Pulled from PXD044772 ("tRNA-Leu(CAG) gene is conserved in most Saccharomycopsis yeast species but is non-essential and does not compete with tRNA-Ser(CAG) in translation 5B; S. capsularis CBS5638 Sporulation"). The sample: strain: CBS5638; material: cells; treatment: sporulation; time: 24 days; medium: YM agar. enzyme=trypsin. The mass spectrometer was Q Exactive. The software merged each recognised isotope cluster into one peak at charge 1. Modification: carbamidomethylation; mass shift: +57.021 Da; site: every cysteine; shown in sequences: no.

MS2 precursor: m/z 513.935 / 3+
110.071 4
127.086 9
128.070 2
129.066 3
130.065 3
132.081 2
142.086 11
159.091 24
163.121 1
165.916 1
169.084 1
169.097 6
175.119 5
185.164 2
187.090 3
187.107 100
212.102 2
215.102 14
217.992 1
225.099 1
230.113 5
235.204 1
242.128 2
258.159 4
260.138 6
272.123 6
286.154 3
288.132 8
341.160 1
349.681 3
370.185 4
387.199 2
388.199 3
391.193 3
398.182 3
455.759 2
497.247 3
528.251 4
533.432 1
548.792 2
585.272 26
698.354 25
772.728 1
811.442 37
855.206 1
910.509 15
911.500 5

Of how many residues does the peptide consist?
Its length is 14 residues.

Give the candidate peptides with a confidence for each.
1. DVGATWVILGHSER (prob. 99%)

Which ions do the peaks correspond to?
imm. H 110.07, int GA 129.07, imm. W 159.09, y1 175.12, a2 187.11, int GAT-H2O 212.10, b2 215.10, int HS 225.10, int GAT 230.11, int TW-CO 260.14, b3 272.12, y2-H2O 286.15, int TW 288.13, y6²⁺ 349.68, int TWV 387.20, y3 391.19, y8²⁺ 455.76, y4 528.25, y9²⁺ 548.79, y5 585.27, y6 698.35, y7 811.44, y8 910.51